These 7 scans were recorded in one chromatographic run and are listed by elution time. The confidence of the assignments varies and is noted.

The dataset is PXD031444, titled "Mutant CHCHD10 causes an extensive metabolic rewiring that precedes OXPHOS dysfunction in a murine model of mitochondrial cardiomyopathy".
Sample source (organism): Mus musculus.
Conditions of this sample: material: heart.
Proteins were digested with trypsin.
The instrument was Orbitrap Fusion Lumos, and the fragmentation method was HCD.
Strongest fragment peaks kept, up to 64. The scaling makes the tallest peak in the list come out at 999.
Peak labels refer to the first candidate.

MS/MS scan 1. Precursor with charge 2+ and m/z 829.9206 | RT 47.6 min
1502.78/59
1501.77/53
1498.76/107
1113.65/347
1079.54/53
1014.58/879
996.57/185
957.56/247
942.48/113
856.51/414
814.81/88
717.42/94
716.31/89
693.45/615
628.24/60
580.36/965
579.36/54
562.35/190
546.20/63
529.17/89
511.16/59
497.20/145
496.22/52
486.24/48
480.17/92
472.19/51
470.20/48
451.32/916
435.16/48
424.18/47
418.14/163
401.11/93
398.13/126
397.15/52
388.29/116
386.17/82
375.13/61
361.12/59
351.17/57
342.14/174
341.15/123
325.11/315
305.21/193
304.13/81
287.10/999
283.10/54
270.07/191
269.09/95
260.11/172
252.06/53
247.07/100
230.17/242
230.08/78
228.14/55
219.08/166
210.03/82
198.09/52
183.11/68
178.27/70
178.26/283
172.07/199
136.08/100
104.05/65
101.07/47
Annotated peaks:
451.32  y(1)
580.36  y(2)
693.45  y(3)
856.51  y(4)
957.56  y(5)
1014.58  y(6)
1113.65  y(7)
172.07  b(2)
287.10  b(3)
418.14  b(4)
546.20  b(5)
562.35  y(2)-H2O
996.57  y(6)-H2O
269.09  b(3)-H2O
270.07  b(3)-NH3
401.11  b(4)-NH3
529.17  b(5)-NH3
628.24  b(6)-NH3
219.08  internal DM-CO
228.14  internal QV
230.08  internal ND
247.07  internal DM
260.11  internal MQ
361.12  internal NDM
375.13  internal DMQ
101.07  Imm-Q
104.05  Imm-M
136.08  Imm-Y
305.21  cleaved tag
Putative peptide: GNDMQVGTYIEK(tmtpro)
Match confidence: firm, 99%
Molecular formula: C65[13C]7H116N16[15N]2O24S
Mass error: -2.4 ppm
Share of listed intensity explained: 70%
Source protein: NADH-ubiquinone oxidoreductase 75 kDa subunit, mitochondrial (Ndufs1, Q91VD9)
Neutral mass: 1657.827 Da

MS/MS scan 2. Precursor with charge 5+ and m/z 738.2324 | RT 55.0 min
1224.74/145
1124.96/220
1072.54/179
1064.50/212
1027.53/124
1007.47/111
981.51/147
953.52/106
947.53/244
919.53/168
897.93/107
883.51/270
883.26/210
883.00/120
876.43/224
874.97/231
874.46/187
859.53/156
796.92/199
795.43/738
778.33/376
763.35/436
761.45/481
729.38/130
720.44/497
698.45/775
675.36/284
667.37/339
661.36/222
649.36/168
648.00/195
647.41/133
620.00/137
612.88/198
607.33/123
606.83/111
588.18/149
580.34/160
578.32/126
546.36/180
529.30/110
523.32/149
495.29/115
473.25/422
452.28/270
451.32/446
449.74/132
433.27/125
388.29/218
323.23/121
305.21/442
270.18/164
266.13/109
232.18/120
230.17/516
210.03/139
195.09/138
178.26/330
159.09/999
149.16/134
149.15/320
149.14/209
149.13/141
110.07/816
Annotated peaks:
451.32  y(1)
1224.74  y(5)
612.88  y(5)(2+)
859.53  y(12)(3+)
452.28  b(1)
523.32  b(2)
580.34  b(3)
667.37  b(4)
795.43  b(6)
981.51  b(7)
649.36  b(4)-H2O
953.52  a(7)
159.09  Imm-W
305.21  cleaved tag
Putative peptide: (tmtpro)-FAGSAGWEGTESLK(tmtpro)K(tmtpro)PEDK(tmtpro)K(tmtpro) isolated at M+1
Match confidence: good, 90%
Molecular formula: C136[13C]35H274N30[15N]10O47
Share of listed intensity explained: 28%
Source protein: Protein Red (Ik, Q9Z1M8)
Neutral mass: 3686.126 Da (M+1 peak)

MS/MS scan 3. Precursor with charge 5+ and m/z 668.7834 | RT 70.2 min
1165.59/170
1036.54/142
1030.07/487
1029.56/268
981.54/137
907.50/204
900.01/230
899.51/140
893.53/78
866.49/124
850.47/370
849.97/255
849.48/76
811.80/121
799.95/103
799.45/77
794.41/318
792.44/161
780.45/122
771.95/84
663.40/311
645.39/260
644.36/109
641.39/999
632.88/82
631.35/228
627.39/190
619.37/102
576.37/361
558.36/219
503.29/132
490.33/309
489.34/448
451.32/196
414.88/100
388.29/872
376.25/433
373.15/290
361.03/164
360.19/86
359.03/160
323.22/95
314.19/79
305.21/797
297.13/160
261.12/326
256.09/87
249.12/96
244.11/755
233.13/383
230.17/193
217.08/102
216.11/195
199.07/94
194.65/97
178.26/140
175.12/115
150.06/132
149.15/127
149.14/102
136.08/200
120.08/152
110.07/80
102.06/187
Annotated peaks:
175.12  y(1)
503.29  y(4)
631.35  y(5)
794.41  y(6)
907.50  y(7)
1036.54  y(8)
1165.59  y(9)
799.45  y(10)(2+)
849.97  y(11)(2+)
899.51  y(12)(2+)
1029.56  y(14)(2+)
376.25  b(1)
489.34  b(2)
576.37  b(3)
663.40  b(4)
792.44  b(5)
641.39  b(7)(2+)
558.36  b(3)-H2O
645.39  b(4)-H2O
360.19  internal PYV
619.37  internal EGK(tmtpro)
102.06  Imm-E
136.08  Imm-Y
305.21  cleaved tag
799.95  y(10)(2+)+i
850.47  y(11)(2+)+i
900.01  y(12)(2+)+i
1030.07  y(14)(2+)+i
Putative peptide: (tmtpro)-ALSSEGK(tmtpro)PYVTK(tmtpro)EELYQNLTR isolated at M+1
Match confidence: firm, 99%
Molecular formula: C131[13C]21H247N31[15N]6O45
Share of listed intensity explained: 54%
Source protein: Spectrin alpha chain, non-erythrocytic 1 (Sptan1, P16546)
Neutral mass: 3338.881 Da (M+1 peak)

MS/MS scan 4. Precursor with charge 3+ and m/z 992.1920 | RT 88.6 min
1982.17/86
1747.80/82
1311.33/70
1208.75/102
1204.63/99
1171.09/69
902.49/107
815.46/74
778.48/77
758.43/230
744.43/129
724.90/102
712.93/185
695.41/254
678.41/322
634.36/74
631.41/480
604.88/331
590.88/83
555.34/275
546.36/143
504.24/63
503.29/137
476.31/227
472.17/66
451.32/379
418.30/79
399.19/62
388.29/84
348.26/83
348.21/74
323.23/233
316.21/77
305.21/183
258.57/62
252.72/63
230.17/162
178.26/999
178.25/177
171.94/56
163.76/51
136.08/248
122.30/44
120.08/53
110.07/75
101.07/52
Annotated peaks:
451.32  y(1)
695.41  y(3)
348.21  y(3)(2+)
476.31  b(3)(2+)
555.34  b(5)(2+)
1208.75  b(6)
604.88  b(6)(2+)
678.41  b(7)(2+)
758.43  b(8)(2+)
631.41  y(3)-CH4SO
316.21  y(3)-CH4SO(2+)
778.48  y(4)-CH4SO
120.08  Imm-F
305.21  cleaved tag
Putative peptide: (tmtpro)-K(tmtpro)VDSAVFC(cam)LC(cam)LDDFPM(ox)K(tmtpro) isolated at M+1
Match confidence: fair, 65%
Alternatives: (tmtpro)-K(tmtpro)VDSAVFC(cam)LC(cam)LDDFP(ox)MK(tmtpro) isolated at M+1 [speculative, 5%]
Neutral mass: 2973.554 Da (M+1 peak)

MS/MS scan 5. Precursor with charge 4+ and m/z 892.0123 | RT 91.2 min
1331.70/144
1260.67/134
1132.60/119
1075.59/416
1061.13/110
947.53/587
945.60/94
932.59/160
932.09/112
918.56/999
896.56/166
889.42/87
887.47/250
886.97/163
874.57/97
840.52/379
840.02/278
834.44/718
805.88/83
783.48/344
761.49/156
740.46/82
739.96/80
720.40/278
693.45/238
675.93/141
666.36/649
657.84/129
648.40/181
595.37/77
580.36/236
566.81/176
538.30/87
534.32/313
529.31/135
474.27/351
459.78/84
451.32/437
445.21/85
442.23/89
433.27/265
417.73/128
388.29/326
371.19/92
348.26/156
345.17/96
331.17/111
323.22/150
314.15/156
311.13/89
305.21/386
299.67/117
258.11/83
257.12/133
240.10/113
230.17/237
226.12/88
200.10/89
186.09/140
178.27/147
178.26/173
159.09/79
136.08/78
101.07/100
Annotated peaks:
451.32  y(1)
580.36  y(2)
693.45  y(3)
918.56  y(5)
459.78  y(5)(2+)
675.93  y(6)(2+)
739.96  y(7)(2+)
783.48  y(8)(2+)
840.02  y(9)(2+)
896.56  y(10)(2+)
932.09  y(11)(2+)
433.27  b(1)
534.32  b(2)
720.40  b(3)
834.44  b(4)
947.53  b(5)
1075.59  b(6)
1132.60  b(7)
1260.67  b(8)
1331.70  b(9)
186.09  internal QG
200.10  internal QA
226.12  internal PQ
240.10  internal EQ-H2O
257.12  internal GQA
258.11  internal EQ
314.15  internal QGQ
371.19  internal LEQ
442.23  internal QALE
648.40  internal SQK(tmtpro)
761.49  internal ISQK(tmtpro)
101.07  Imm-Q
159.09  Imm-W
305.21  cleaved tag
740.46  y(7)(2+)+i
840.52  y(9)(2+)+i
932.59  y(11)(2+)+i
Putative peptide: (tmtpro)-QTWNLQGQALEQAIISQK(tmtpro)PQLEK(tmtpro) isolated at M+1
Match confidence: tentative, 50%
Alternatives: (tmtpro)-QTWNLQGQALEQ(deam)AIISQK(tmtpro)PQLEK(tmtpro) [tentative, 45%]
Source protein: Tyrosine-protein kinase SYK (Syk, P48025)
Neutral mass: 3564.020 Da (M+1 peak)

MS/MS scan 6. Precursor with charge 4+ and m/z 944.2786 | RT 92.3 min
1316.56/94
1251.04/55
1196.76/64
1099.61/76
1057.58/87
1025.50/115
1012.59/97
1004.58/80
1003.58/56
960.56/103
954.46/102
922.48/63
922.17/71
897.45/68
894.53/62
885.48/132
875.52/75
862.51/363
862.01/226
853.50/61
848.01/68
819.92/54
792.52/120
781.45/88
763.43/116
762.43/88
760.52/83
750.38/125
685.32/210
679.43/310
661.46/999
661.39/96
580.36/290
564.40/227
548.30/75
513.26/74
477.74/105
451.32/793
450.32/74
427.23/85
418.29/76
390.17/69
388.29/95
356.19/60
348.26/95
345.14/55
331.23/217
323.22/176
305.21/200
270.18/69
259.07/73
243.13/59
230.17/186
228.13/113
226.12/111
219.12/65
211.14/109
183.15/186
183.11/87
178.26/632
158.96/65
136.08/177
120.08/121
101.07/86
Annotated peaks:
451.32  y(1)
580.36  y(2)
679.43  y(3)
792.52  y(4)
1012.59  y(6)
548.30  b(2)
661.39  b(3)
762.43  b(4)
875.52  b(5)
1003.58  b(6)
862.01  b(9)(2+)
853.50  b(9)-NH3(2+)
101.07  Imm-Q
136.08  Imm-Y
305.21  cleaved tag
763.43  b(4)+i
862.51  b(9)(2+)+i
1004.58  b(6)+i
Putative peptide: (tmtpro)-NEITLQWTK(tmtpro)PVYDGGSM(ox)ITGYIVEK(tmtpro) isolated at M+3
Match confidence: fair, 80%
Alternatives: (tmtpro)-NEITLQWTK(tmtpro)P(ox)VYDGGSMITGYIVEK(tmtpro) isolated at M+3 [speculative, 5%]
Source protein: Titin (Ttn, A2ASS6)
Neutral mass: 3773.085 Da (M+3 peak)

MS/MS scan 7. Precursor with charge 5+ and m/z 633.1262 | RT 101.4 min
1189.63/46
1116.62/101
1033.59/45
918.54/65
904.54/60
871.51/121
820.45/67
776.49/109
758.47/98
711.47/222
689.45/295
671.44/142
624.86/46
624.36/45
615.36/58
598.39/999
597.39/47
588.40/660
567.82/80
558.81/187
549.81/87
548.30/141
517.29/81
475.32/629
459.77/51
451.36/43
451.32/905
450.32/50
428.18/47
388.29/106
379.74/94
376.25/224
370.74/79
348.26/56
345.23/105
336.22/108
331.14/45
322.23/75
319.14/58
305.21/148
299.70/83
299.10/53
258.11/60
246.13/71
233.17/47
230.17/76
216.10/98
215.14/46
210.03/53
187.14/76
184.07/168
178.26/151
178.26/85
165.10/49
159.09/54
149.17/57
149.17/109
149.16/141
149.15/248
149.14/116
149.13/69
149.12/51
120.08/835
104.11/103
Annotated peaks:
451.32  y(1)
598.39  y(2)
299.70  y(2)(2+)
711.47  y(3)
871.51  y(4)
1189.63  y(7)
376.25  b(1)
475.32  b(2)
588.40  b(3)
689.45  b(4)
776.49  b(5)
904.54  b(6)
1033.59  b(7)
671.44  b(4)-H2O
758.47  b(5)-H2O
1116.62  b(8)-H2O
348.26  a(1)
187.14  internal LT-CO
215.14  internal LT
216.10  internal SQ
258.11  internal QE
319.14  internal GNF
120.08  Imm-F
305.21  cleaved tag
Putative peptide: (tmtpro)-AVLTSQETLFGGSDC(cam)TGNFC(cam)LFK(tmtpro) isolated at M+1
Match confidence: firm, 98%
Molecular formula: C127[13C]14H220N30[15N]4O43S2
Share of listed intensity explained: 64%
Source protein: Serotransferrin (Tf, Q921I1)
Neutral mass: 3160.595 Da (M+1 peak)